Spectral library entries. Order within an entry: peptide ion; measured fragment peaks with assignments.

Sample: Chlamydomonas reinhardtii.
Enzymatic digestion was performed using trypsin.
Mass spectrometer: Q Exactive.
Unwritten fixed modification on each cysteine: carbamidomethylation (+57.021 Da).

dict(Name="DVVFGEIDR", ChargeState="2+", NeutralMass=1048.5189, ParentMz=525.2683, mz=[215.09, 247.14, 314.17, 334.14, 359.17, 532.27, 589.29, 589.32, 589.52, 595.30, 674.26, 720.33, 736.36, 737.38, 739.77, 740.00, 835.41, 835.43], intensity=[71, 42, 35, 15, 41, 46, 641, 36, 34, 35, 29, 34, 999, 49, 10, 14, 37, 162], ann=["", "internal VF", "b3", "internal FGE", "", "y4", "y5", "", "", "", "", "", "y6", "", "", "", "", "y7"])
Reliability: almost certain, 99%